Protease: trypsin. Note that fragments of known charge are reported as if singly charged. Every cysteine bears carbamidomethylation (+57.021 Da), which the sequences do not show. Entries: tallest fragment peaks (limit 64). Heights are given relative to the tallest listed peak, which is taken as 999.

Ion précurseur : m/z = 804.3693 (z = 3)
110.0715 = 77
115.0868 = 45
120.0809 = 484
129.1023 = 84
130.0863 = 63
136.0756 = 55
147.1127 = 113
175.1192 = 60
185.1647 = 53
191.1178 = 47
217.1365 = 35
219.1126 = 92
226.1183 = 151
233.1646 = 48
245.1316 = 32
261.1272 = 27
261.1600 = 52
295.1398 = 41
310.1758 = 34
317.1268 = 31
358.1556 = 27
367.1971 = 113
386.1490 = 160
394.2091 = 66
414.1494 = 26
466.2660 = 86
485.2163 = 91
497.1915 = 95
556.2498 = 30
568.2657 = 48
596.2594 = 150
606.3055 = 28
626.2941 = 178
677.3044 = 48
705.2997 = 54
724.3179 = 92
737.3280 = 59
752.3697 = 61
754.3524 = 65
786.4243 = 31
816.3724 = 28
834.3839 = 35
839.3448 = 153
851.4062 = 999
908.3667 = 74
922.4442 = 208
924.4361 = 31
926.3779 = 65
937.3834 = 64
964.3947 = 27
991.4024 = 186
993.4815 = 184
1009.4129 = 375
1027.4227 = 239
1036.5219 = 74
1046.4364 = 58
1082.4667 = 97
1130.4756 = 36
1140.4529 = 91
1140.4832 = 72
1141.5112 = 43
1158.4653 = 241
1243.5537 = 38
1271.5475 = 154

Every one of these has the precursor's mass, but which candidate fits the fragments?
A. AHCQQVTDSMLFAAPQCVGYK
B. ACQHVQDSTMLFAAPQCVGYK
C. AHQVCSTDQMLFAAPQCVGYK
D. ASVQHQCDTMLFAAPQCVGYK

Candidate B: ACQHVQDSTMLFAAPQCVGYK.

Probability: 99%
Explained peaks: 110.0715 -> imm H, 120.0809 -> imm F, 129.1023 -> y1-H2O+, 130.0863 -> y1-NH3+, 136.0756 -> imm Y, 147.1127 -> y1+, 191.1178 -> int(FA-CO), 217.1365 -> int(ML-CO), 219.1126 -> int(FA), 226.1183 -> int(PQ), 233.1646 -> int(LF-CO), 245.1316 -> int(ML), 261.1600 -> int(LF), 310.1758 -> y2+, 317.1268 -> int(CVG), 367.1971 -> y3+, 386.1490 -> int(PQC), 466.2660 -> y4+, 485.2163 -> int(PQCV), 497.1915 -> b4+, 568.2657 -> a5+, 596.2594 -> b5+, 626.2941 -> y5+, 705.2997 -> int(PQCVGY), 724.3179 -> b6+, 737.3280 -> y6-NH3+, 754.3524 -> y6+, 834.3839 -> y7-NH3+, 839.3448 -> b7+, 851.4062 -> y7+, 908.3667 -> b8-H2O+, 922.4442 -> y8+, 926.3779 -> b8+, 993.4815 -> y9+, 1009.4129 -> b9-H2O+, 1027.4227 -> b9+, 1130.4756 -> a10+, 1140.4529 -> b10-H2O+, 1158.4653 -> b10+, 1243.5537 -> a11+, 1271.5475 -> b11+